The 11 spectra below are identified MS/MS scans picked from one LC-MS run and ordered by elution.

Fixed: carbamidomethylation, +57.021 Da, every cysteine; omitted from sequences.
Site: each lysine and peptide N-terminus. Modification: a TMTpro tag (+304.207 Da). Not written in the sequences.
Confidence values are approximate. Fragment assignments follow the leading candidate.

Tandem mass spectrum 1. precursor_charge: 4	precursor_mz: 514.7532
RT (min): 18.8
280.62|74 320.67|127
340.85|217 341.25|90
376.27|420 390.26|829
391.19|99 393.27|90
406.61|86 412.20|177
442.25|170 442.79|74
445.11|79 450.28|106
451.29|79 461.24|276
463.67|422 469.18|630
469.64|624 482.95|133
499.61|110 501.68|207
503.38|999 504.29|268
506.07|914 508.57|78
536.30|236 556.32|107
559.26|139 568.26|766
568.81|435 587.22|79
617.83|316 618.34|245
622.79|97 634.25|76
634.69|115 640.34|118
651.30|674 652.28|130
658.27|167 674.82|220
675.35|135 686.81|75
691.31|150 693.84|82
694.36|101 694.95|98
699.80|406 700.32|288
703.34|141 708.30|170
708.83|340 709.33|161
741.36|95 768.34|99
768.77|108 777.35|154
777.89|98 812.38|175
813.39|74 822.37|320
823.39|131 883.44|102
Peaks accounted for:
320.67: y5++
376.27: b1
390.26: y3
391.19: y3 iso1
442.25: y8++
469.64: y13+++
503.38: y4
504.29: y4 iso1
536.30: b2
568.26: y10++
587.22: b8++
617.83: y11++
622.79: b9++
640.34: y5
651.30: b3
652.28: b3 iso1
658.27: b10++
674.82: y12++
699.80: b11-H2O++
703.34: y13++
708.30: b4
708.83: b11++
741.36: y6
777.35: b12++
812.38: y7
813.39: y7 iso1
822.37: b5
823.39: b5 iso1
883.44: y8
Plausible peptides:
1. ACDGNVDHAATHITNR 99%
Mass error: -1.9 ppm
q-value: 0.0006

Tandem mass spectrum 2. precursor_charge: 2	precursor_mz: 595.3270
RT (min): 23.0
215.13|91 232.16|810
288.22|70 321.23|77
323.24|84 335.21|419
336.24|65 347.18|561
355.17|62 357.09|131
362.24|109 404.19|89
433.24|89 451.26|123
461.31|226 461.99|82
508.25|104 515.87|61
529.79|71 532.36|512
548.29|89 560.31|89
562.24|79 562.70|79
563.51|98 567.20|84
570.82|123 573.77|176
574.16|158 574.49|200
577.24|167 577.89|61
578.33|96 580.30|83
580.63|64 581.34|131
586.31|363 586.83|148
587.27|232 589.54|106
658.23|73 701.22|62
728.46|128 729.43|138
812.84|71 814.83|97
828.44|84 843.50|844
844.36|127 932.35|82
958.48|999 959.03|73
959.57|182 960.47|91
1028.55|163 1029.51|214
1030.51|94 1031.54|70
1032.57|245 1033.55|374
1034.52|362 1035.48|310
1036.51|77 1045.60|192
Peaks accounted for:
215.13: y2-NH3
232.16: y2
347.18: y3
362.24: b1
433.24: a2
461.31: b2
532.36: b3
586.31: p-H2O++
658.23: y6
728.46: b5
729.43: y7
828.44: y8
843.50: b6
844.36: b6 iso1
958.48: b7
Plausible peptides:
1. GVAPVDDGR 99%
Mass error: -2.4 ppm
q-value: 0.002

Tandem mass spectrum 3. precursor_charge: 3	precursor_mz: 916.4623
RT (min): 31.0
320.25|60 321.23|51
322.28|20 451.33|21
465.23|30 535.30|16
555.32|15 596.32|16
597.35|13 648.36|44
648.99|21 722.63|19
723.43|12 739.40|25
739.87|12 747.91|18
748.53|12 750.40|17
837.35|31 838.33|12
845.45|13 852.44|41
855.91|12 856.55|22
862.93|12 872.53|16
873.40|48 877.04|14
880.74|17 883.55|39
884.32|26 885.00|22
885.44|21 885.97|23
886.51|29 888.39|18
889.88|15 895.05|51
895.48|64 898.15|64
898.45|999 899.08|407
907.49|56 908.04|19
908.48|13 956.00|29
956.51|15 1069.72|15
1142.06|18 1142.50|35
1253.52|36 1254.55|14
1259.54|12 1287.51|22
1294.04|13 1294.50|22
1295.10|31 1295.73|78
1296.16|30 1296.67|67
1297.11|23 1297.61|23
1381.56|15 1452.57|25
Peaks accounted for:
451.33: y1
465.23: b1
648.36: y6++
837.35: b4
838.33: b4 iso1
883.55: y2
956.00: y12++
1253.52: b8
1254.55: b8 iso1
1295.73: y6
1381.56: b9
1452.57: b10
Plausible peptides:
1. CPCDAETDQAPEGEKK 90%
Mass error: -2.7 ppm
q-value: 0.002

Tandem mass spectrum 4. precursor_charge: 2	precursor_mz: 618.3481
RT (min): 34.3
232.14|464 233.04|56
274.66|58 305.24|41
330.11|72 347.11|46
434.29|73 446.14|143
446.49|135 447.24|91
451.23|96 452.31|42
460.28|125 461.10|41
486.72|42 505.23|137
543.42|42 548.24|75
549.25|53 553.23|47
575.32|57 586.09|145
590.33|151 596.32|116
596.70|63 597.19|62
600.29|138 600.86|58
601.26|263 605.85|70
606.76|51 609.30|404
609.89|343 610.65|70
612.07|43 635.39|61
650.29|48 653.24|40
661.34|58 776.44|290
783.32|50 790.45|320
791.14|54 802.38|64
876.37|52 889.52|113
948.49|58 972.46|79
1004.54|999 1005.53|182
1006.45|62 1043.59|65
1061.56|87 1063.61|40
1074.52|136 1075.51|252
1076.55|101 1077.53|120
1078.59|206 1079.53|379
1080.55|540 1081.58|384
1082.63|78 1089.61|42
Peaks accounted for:
434.29: b1
446.14: y4
548.24: b2
575.32: y5
609.30: p-H2O++
661.34: b3
790.45: b4
802.38: y7
948.49: b6
1043.59: b7-H2O
1061.56: b7
Plausible peptides:
1. ENLEGTLR 90%
Mass error: -2.1 ppm
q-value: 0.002

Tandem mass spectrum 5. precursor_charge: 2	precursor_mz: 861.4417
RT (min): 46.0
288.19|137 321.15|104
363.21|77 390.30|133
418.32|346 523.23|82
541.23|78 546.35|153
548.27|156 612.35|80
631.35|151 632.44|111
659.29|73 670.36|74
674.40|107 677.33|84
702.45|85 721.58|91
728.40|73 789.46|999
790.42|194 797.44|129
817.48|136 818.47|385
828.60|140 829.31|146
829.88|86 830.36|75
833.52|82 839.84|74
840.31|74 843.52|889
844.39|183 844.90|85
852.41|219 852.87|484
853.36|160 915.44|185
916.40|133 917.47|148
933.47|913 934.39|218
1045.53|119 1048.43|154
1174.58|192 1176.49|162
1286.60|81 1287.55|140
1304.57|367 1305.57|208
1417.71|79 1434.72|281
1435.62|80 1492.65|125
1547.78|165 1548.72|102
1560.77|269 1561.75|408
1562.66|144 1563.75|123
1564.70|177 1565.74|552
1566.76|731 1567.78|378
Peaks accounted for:
288.19: y2
390.30: a1
418.32: b1
546.35: b2
548.27: y4
659.29: y5-H2O
674.40: b3
677.33: y5
789.46: b4
790.42: b4 iso1
852.87: p-H2O++
915.44: y7-H2O
917.47: b5
933.47: y7
934.39: y7 iso1
1045.53: b6
1048.43: y8
1174.58: b7
1176.49: y9
1286.60: y10-H2O
1287.55: y10-NH3 or b8-H2O
1304.57: y10
1417.71: b9-NH3
1434.72: b9
1435.62: b9 iso1
1547.78: b10
1548.72: b10 iso1
Plausible peptides:
1. LQQDQQEMELR 99%
Mass error: -2.9 ppm
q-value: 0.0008

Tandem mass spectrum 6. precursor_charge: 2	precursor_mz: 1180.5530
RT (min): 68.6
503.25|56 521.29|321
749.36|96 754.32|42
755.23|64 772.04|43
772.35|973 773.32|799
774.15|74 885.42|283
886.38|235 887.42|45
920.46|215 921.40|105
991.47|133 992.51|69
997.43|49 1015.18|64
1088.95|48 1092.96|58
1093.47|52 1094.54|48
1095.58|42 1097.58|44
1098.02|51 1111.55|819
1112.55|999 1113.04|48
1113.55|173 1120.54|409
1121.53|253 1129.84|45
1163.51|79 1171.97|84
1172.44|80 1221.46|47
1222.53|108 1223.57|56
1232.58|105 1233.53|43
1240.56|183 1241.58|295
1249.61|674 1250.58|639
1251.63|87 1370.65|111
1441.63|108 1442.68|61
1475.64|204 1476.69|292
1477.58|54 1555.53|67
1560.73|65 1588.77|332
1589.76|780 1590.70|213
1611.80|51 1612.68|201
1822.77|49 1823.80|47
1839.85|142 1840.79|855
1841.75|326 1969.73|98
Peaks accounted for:
503.25: b2-H2O
521.29: b2
749.36: b4
754.32: y6-H2O
772.35: y6
885.42: y7
920.46: b6
921.40: b6 iso1
991.47: b7
992.51: b7 iso1
997.43: y8-NH3
1093.47: y9-H2O
1111.55: y9
1120.54: b8
1121.53: b8 iso1
1172.44: p-NH3++
1222.53: y10-H2O
1232.58: b9-NH3
1233.53: b9-NH3 iso1
1240.56: y10
1249.61: b9
1250.58: b9 iso1
1475.64: b11
1560.73: a12
1588.77: b12
1611.80: y14
1822.77: y16-NH3
1823.80: y16-NH3 iso1
1839.85: y16
Plausible peptides:
1. SEPMGNAEEPEIPYSYSR 90%
Mass error: -2.0 ppm
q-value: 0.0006

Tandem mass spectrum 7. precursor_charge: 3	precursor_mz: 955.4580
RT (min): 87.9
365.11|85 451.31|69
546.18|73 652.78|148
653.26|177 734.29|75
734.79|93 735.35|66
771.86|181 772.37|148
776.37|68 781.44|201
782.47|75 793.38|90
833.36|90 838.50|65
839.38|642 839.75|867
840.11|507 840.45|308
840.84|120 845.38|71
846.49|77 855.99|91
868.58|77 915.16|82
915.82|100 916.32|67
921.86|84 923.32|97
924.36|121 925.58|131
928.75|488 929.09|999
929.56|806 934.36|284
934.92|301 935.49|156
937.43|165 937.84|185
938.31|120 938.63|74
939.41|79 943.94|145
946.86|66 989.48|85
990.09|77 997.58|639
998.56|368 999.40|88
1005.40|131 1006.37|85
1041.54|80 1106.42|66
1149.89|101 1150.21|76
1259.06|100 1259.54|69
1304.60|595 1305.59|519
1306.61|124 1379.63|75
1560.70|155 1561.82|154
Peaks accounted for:
653.26: y12++
734.79: y13++
771.86: b11-H2O++
781.44: b4
782.47: b4 iso1
833.36: y7
868.58: b5
925.58: y17-H2O++
934.36: y8
990.09: y18-H2O++
997.58: b6
998.56: b6 iso1
1005.40: y9
1006.37: y9 iso1
1106.42: y10
1304.60: y12
1305.59: y12 iso1
1379.63: b10-H2O
1560.70: b11
1561.82: b11 iso1
Plausible peptides:
1. LTYVSEPESSYPTTATDDALEDR 90%
Mass error: -1.7 ppm
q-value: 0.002

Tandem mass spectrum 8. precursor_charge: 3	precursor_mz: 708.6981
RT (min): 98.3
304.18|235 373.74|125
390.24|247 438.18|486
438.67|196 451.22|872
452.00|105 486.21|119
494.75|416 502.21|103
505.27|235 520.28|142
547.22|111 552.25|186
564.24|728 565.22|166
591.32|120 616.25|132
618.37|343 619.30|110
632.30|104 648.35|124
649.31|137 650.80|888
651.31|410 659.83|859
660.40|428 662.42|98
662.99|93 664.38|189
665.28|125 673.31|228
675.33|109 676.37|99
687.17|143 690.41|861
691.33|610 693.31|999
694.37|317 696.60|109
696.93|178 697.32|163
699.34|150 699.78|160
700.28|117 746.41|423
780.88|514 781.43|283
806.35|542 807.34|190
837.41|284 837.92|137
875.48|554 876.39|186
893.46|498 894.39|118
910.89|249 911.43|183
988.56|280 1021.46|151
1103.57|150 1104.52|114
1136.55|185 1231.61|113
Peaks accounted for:
304.18: y2
451.22: y3
505.27: b2
547.22: y4-NH3
552.25: b7++
564.24: y4
565.22: y4 iso1
616.25: b8++ or y10-H2O++
618.37: b3
619.30: b3 iso1
650.80: b9-H2O++
659.83: b9++
675.33: y5-H2O
693.31: y5
694.37: y5 iso1
746.41: b4
780.88: b11++
806.35: y6
807.34: y6 iso1
837.41: b12++
875.48: b5
876.39: b5 iso1
893.46: y7
894.39: y7 iso1
910.89: b13++
988.56: b6
1021.46: y8
1103.57: b7
1104.52: b7 iso1
1136.55: y9
1231.61: b8
Plausible peptides:
1. AEIQELDQSLELM[Oxidation]ER 99%
Mass error: -0.8 ppm
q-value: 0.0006

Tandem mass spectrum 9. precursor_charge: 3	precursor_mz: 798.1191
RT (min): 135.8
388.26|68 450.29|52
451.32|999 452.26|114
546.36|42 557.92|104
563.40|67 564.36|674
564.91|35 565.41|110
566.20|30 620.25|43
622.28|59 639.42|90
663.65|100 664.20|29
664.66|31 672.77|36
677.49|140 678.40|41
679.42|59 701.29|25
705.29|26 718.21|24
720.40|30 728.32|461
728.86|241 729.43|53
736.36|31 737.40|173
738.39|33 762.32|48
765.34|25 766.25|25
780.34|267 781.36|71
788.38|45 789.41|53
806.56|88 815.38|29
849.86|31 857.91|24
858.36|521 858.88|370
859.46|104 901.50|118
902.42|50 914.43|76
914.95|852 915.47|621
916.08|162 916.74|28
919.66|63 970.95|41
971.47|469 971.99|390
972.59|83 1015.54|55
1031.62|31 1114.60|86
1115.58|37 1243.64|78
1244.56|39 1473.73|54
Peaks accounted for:
451.32: y1
452.26: y1 iso1
546.36: y2-H2O
557.92: b8++
564.36: y2
620.25: b3
622.28: b9++
672.77: b10++
677.49: y3
678.40: y3 iso1
728.32: b11-H2O++
737.40: b11++ or y10-H2O++
788.38: b5
806.56: y4
858.36: b13++
901.50: b6
902.42: b6 iso1
914.95: b14++
919.66: y5
971.47: b15++
1015.54: b7
1031.62: y6-NH3
1114.60: b8
1115.58: b8 iso1
1243.64: b9
1244.56: b9 iso1
1473.73: b11
Plausible peptides:
1. EADPALNVETEIEILK 99%
Mass error: -1.6 ppm
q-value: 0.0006

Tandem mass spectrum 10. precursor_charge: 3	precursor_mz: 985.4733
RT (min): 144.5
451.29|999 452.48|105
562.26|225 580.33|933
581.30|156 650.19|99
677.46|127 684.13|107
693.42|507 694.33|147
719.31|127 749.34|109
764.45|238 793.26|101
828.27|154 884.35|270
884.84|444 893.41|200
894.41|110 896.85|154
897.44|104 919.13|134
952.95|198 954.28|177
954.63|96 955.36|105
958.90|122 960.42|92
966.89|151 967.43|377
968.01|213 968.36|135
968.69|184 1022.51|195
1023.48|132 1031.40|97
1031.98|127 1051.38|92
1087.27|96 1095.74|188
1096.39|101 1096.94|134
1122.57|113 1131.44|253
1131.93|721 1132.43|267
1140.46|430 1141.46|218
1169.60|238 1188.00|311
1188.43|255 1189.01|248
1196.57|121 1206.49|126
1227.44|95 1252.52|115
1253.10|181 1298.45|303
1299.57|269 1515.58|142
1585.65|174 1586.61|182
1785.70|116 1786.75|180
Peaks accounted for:
451.29: y1
452.48: y1 iso1
580.33: y2
581.30: y2 iso1
693.42: y3
694.33: y3 iso1
764.45: y4
793.26: b11++
884.84: b13-H2O++
893.41: y5 or b13++
954.28: b5
967.43: b14++
1022.51: y6
1023.48: y6 iso1
1031.40: b15++
1096.39: b16++
1122.57: b17-H2O++ or b6-H2O
1131.93: b17++
1140.46: b6
1141.46: b6 iso1
1169.60: y7
1188.00: b18++
1227.44: b7
1252.52: b19++
1298.45: b8
1299.57: b8 iso1
1585.65: b11
1586.61: b11 iso1
1785.70: b13
Plausible peptides:
1. DEM[Oxidation]EEWSASEASLFEEALEK 99%
Mass error: -1.9 ppm
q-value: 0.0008

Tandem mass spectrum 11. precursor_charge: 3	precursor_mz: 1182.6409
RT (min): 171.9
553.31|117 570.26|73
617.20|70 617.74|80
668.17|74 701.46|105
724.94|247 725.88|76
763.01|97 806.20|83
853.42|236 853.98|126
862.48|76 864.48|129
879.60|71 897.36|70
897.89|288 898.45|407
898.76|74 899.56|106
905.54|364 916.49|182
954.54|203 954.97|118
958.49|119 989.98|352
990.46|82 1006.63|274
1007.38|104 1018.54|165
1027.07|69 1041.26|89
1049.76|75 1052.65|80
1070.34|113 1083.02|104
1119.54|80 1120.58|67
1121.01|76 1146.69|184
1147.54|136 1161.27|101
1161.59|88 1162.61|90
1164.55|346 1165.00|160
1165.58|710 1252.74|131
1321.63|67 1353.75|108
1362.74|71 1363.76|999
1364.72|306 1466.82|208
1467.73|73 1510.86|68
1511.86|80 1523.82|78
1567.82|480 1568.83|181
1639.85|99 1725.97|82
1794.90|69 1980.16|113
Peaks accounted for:
553.31: b2
570.26: b8++
701.46: y3
853.42: b14-H2O++
862.48: b14++
864.48: b5
898.45: b15++
905.54: y5
954.54: b16++
989.98: b17++
1006.63: y6
1018.54: b18++
1052.65: b7
1083.02: b19-H2O++
1119.54: y7
1120.58: y7 iso1
1252.74: b9
1353.75: b10
1363.76: y9
1364.72: y9 iso1
1466.82: b11
1467.73: b11 iso1
1510.86: y10
1511.86: y10 iso1
1523.82: b12
1567.82: y11
1568.83: y11 iso1
1794.90: b15
Plausible peptides:
1. TM[Oxidation]PLTSTSLTIGSLALAGM[Oxidation]PFLTGFYSK 99%
Mass error: -1.4 ppm
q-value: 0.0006

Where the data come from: Organism(s): Homo sapiens. Experimental condition: strain: Ramos; material: cells; extract: streptavidin enrichment of probe-labelled proteins (protein-directed ABPP); method: TMT multiplex, MS3, Orbitrap; multiplexed conditions: DMSO or competitors FWG-1A, FWG-1B, FWG-2A, FWG-2B (50 µM, 3 h) followed by alkyne probes FWG-3A, FWG-3B, FWG-4A, FWG-4B (10 µM, 1 h); fraction: 04. Proteins were cut into peptides with trypsin. Frag. method: CID. Fragment masses are of low resolution, good to about 0.5 m/z.